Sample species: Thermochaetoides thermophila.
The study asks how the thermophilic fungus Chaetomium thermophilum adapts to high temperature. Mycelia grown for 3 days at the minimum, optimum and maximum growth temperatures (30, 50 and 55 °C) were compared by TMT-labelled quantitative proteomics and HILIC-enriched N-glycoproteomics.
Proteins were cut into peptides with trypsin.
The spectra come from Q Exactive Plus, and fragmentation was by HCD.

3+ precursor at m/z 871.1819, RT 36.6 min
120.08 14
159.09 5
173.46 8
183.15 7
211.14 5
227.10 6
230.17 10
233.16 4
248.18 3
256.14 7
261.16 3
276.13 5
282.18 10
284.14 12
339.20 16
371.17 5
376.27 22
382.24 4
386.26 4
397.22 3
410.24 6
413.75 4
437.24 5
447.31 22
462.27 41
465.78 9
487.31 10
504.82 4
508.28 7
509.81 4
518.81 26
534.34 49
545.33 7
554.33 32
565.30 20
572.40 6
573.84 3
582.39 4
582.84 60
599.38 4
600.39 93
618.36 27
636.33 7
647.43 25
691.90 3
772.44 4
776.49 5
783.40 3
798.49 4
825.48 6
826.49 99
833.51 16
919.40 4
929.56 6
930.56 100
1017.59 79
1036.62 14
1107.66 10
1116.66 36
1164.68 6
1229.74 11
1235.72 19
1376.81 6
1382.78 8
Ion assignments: {"930.56": "y(6)", "826.49": "b(6)", "600.39": "b(4)", "1017.59": "y(7)", "534.34": "y(3)", "1116.66": "y(8)", "647.43": "y(4)", "376.27": "y(1)", "447.31": "y(2)", "565.30": "internal PEPLAG", "1235.72": "b(11)", "833.51": "y(5)", "339.20": "internal PLAG", "120.08": "F immonium", "1036.62": "b(8)", "284.14": "internal PW", "1229.74": "y(9)", "487.31": "b(3)", "1107.66": "b(9)", "282.18": "internal PLA", "230.17": "tag ion", "465.78": "y(6)^2+", "1382.78": "b(12)", "183.15": "internal IP-CO", "256.14": "internal PW-CO", "508.28": "internal PEPLA", "1164.68": "b(10)", "410.24": "internal PLAGA", "1376.81": "y(10)", "572.40": "a(4)", "227.10": "internal PE", "371.17": "internal SPW", "211.14": "internal IP", "159.09": "W immonium", "437.24": "internal IPEP", "276.13": "internal GAF", "386.26": "b(2)", "233.16": "internal FL-CO", "798.49": "a(6)", "582.39": "b(4)-H2O", "261.16": "internal FL", "397.22": "internal PWL"}
Rank 1: (+229.16)-GVTIPEPLAGAFLVSPWLSAK(+229.16)
Certainty: almost certain
Modifications: a TMT 6/10/11-plex tag on the N-terminus and a TMT 6/10/11-plex tag on K21 | Monoisotopic mass: 2610.5191 Da | Error: +1.8 ppm | Protein match: Alpha/beta hydrolase fold-3 domain-containing protein (CTHT_0018570, G0S2V0) | Residues: 255-275 | Observed mass: 2610.524 Da | Stretches of unproven order: G1-V2, P5-E6, P7-L8